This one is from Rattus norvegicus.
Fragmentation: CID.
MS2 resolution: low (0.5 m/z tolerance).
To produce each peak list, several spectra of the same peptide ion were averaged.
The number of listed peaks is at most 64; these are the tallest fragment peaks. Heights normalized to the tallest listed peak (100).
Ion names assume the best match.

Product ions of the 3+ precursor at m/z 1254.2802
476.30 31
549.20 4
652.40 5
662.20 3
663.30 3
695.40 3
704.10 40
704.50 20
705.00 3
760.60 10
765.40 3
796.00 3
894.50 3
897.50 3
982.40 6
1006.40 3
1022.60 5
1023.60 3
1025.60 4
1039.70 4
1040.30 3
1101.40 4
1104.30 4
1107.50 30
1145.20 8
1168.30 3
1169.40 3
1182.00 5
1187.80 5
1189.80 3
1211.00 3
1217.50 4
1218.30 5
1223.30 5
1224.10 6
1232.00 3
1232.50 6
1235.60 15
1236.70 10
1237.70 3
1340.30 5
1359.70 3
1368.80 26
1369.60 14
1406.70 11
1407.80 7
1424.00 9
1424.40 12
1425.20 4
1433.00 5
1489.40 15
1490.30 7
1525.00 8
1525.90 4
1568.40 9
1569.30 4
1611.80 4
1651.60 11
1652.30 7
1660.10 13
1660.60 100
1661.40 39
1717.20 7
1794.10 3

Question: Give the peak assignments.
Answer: 652.40 [y5] | 765.40 [y6 +L] | 894.50 [y7 +E] | 1022.60 [y8 +Q] | 1406.70 [y12] | 704.10 [y12^2] | 760.60 [y13^2 +L] | 796.00 [y14^2 +A] | 1039.70 [y18^2] | 1104.30 [y19^2 +E] | 1168.30 [y20^2 +Q] | 1340.30 [y23^2 +SEQ] | 1368.80 [y24^2 +G] | 1433.00 [y25^2 +Q] | 1489.40 [y26^2 +L] | 1525.00 [y27^2 +A] | 1568.40 [y28^2 +S] | 1611.80 [y29^2 +S] | 1660.60 [y30^2 +P] | 1107.50 [y30^3] | 1145.20 [y31^3 +L] | 897.50 [b9] | 1025.60 [b10 +Q] | 1794.10 [b33^2] | 1359.70 [y24-H2O^2] | 1651.60 [y30-H2O^2] | 695.40 [b7-H2O] | 1424.00 [y25-H2O^2 or y25-NH3^2] | 1023.60 [y8 iso1] | 1407.80 [y12 iso1]

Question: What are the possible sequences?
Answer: AEQLPSSALQGSEQQEDQDEALPSSIQELHQLVR
How sure: 0.99

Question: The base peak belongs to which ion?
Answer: You are looking at y30^2 at m/z 1660.60, which corresponds to the last 30 residues (PSSALQGSEQQEDQDEALPSSIQELHQLVR), charge 2+.